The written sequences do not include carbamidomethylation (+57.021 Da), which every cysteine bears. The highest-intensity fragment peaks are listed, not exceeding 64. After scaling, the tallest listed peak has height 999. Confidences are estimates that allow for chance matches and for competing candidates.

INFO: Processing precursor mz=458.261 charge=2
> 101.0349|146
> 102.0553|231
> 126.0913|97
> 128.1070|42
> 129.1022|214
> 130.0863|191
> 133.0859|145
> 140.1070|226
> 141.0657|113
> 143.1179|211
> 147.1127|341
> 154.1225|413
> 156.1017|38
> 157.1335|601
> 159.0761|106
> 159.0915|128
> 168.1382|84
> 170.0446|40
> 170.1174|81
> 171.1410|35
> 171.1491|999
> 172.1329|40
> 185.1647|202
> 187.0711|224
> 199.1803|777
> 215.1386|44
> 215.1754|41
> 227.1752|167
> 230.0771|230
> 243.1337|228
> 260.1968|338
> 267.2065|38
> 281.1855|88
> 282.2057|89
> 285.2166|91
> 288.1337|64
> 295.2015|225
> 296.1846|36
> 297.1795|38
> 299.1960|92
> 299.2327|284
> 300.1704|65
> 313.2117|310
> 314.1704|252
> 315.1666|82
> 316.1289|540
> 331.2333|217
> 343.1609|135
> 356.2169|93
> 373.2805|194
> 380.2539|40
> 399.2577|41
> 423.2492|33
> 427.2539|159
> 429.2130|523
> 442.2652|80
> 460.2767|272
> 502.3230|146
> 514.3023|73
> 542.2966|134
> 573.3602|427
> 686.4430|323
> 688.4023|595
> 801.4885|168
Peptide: [Carbamyl]-GELLEAIK
Confidence: 85%
PTMs: carbamylation on the N-terminus | Formula: C40H70N10O14 | Explained intensity: 29% | Bond coverage: 7 of 7 | Species: Mus musculus | Neutral mass: 914.507 Da | Order not shown by the fragments: none
Ion assignments: y1+ = 147.1127; y2+ = 260.1968; y3+ = 331.2333; y4+ = 460.2767; y5+ = 573.3602; y6+ = 686.4430; b1+ = 101.0349; b2+ = 230.0771; b3+ = 343.1609; y1-H2O+ = 129.1022; y1-NH3+ = 130.0863; y4-H2O+ = 442.2652; a3+ = 315.1666; int(LEA) = 314.1704; int(ELL) = 356.2169; int(LLEA) = 427.2539; imm(E) = 102.0553

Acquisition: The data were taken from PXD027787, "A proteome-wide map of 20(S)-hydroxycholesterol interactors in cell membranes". The sample was obtained from Mus musculus. The sample: strain: NIH3T3; material: cell lysate; extract: biotinylated 20(S)-hydroxycholesterol probe pulldown. Protein cleavage by trypsin. MS2 fragmentation method: HCD.